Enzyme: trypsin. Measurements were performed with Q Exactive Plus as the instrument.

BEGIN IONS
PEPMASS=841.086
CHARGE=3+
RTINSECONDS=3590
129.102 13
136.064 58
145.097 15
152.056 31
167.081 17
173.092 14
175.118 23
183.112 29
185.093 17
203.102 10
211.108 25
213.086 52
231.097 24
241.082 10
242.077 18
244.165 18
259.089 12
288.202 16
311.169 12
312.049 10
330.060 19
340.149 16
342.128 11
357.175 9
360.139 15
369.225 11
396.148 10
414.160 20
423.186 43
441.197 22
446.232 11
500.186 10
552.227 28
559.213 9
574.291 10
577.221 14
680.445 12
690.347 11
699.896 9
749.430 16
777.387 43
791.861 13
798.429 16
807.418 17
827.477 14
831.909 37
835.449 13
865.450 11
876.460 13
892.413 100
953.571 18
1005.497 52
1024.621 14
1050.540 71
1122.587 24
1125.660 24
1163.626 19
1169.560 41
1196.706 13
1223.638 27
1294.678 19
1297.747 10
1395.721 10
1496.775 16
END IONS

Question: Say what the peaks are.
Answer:
y2 244.17
y7 865.45
y10 1122.59
y11 1223.64
y12 1294.68
y13 1395.72
y14 1496.78
y15 2+ 798.43
y17 2+ 876.46
b2 211.11
b3 340.15
b4 441.20
y1-H2O 129.10
y9-H3PO4 953.57
y10-H3PO4 1024.62
y11-H3PO4 1125.66
y12-H3PO4 1196.71
y13-H3PO4 1297.75
y14-H3PO4 2+ 699.90
y15-H3PO4 2+ 749.43
y17-H3PO4 2+ 827.48
b4-H2O 423.19
b5-H2O 552.23
a2 183.11
int. ETE-H2O 342.13
int. EAGV 357.18
int. ETE 360.14

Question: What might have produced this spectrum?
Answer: [Gln->pyro-Glu]-QVETEEAGVVTTATASVNLKVS[Phospho]PK
How sure: very strong